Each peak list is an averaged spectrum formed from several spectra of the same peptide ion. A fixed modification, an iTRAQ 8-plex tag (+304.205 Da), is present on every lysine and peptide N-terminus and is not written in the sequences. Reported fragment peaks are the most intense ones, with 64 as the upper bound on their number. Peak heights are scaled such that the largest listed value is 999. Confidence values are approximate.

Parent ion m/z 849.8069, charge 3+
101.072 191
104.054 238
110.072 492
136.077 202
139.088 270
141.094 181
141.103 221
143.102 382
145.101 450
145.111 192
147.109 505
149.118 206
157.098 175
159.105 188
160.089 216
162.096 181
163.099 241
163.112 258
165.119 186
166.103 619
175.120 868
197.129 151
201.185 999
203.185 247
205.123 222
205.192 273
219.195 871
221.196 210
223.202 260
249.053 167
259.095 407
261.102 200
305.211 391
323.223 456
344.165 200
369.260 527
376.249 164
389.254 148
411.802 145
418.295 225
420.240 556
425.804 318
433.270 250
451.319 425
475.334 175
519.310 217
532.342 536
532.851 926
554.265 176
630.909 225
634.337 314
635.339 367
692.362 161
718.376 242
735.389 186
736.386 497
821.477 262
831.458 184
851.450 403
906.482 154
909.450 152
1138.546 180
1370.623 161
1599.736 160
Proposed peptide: KLVDITMTQNQITYDR (0.99)
PTMs: only the fixed ones
Molecular formula: C97[13C]14H187N29[15N]2O34S
Calculated mass: 2546.3988 Da
Bonds covered: 9 of 15
Taxon: Escherichia coli
Order taken from the database: T6-M7, T8-Q9, N10-I12, T13-D15
Annotated peaks:
101.072,immonium Q
104.054,immonium M
136.077,immonium Y
175.120,y1
305.211,intact tag
369.260,b1^2
425.804,b2^2
475.334,b3^2
532.851,b4^2
554.265,y4
630.909,b6-H2O^2
909.450,y7
1138.546,y9
1370.623,y11

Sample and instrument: The sample originates from Escherichia coli. Peptide fragmentation: HCD.